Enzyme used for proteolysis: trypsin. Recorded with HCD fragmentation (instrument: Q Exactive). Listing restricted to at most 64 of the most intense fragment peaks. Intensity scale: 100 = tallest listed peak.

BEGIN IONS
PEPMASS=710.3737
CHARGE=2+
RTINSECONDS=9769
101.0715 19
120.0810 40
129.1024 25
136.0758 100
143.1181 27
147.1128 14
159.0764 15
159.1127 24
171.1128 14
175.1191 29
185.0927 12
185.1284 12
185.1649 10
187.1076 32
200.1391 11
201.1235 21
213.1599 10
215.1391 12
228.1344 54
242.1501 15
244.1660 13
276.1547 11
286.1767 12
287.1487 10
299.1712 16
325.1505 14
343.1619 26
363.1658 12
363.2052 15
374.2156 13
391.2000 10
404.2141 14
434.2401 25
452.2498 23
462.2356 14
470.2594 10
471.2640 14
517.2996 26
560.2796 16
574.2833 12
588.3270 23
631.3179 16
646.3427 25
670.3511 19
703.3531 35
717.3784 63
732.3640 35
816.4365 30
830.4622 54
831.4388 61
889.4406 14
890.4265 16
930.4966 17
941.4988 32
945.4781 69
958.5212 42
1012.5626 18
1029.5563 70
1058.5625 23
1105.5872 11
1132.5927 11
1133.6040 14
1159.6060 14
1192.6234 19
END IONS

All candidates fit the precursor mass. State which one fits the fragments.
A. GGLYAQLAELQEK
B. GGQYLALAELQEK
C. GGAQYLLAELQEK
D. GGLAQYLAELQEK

The answer is A, GGLYAQLAELQEK. Match counts for b and y ions: 13 for A, 7 for B, 7 for C and 10 for D.

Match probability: 0.90
Peak assignments: imm(Q) 101.0715; y1-H2O 129.1024; imm(Y) 136.0758; y1 147.1128; a3 200.1391; b3 228.1344; y2 276.1547; YAQ internal 363.1658; a4 363.2052; b4 391.2000; y3 404.2141; a5 434.2401; b5 462.2356; y4 517.2996; y5 646.3427; y6 717.3784; y7 830.4622; y8-NH3 941.4988; y8 958.5212; y9 1029.5563; y10 1192.6234